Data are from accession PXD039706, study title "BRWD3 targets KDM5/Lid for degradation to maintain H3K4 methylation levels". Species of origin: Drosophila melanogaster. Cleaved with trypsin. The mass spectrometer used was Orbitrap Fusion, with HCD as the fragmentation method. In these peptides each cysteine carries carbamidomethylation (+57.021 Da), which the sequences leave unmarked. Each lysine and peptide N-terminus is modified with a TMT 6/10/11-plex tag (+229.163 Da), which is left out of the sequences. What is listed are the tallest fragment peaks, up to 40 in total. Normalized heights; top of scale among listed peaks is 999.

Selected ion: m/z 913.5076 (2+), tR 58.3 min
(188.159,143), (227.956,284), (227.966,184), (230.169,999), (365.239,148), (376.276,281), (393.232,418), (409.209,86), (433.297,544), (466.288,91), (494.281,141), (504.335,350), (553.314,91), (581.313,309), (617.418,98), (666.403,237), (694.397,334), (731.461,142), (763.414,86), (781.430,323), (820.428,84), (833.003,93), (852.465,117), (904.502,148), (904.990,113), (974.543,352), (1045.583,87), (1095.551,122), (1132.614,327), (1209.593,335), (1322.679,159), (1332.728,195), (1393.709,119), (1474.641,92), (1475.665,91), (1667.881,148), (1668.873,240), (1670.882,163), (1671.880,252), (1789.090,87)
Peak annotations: y1 +K at 376.28, y2 +G at 433.30, y3 +A at 504.34, y4 +L at 617.42, y5 +N at 731.46, y8 +GGE at 974.54, y9 +A at 1045.58, y10 +S at 1132.61, y12 +SL at 1332.73, b1 +Y at 393.23, b2 +T at 494.28, b3 +S at 581.31, b4 +L at 694.40, b5 +S at 781.43, b6 +A at 852.47, b9 +GGE at 1095.55, b10 +N at 1209.59, b11 +L at 1322.68, b12 +A at 1393.71, b5-H2O at 763.41, a1 at 365.24, a2 at 466.29, a3 at 553.31, a4 at 666.40, p-H2O^2 at 904.50, p-NH3^2 at 904.99, tag ion at 230.17
Possible sequences:
* YTSLSAGGENLAGK | 99%
Molecular formula: C74[13C]8H134N18[15N]2O26; Calculated mass: 1824.9987 Da; Precursor error: +1.1 ppm; Share of listed intensity explained: 77%; Backbone bonds with an ion: 11 of 13; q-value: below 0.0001; Organism: Drosophila melanogaster; Stretches of unproven order: G7-E9